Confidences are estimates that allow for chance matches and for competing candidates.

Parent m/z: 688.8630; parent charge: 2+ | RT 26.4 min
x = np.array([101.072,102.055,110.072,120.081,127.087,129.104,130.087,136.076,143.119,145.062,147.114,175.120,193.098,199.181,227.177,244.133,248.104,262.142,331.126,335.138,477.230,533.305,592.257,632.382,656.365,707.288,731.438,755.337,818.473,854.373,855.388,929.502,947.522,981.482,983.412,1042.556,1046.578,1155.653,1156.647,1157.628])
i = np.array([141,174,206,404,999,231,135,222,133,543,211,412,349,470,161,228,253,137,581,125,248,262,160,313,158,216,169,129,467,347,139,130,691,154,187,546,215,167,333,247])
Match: (cam)-SADVESVVSGTLR
Probability correct: 65%
Alternative assignments: SAD(cam)VESVVSGTLR (confidence 5%)
Too few site-determining ions to place the modification firmly.
Neutral mass: 1375.711 Da
Matched peaks (best match):
947.522 → y9+
331.126 → b3+
145.062 → b1+
818.473 → y8+
175.120 → y1+
632.382 → y6+
533.305 → y5+
1046.578 → y10+
102.055 → immonium E
731.438 → y7+
929.502 → y9-H2O+

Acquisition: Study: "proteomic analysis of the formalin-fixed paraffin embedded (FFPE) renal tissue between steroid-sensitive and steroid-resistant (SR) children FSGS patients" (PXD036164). The sample material stems from Homo sapiens. Conditions of this sample: material: kidney biopsy, formalin-fixed paraffin-embedded; clinical group: focal segmental glomerulosclerosis (children). The digest was prepared with trypsin. The instrument was Q Exactive HF, and the fragmentation method was HCD.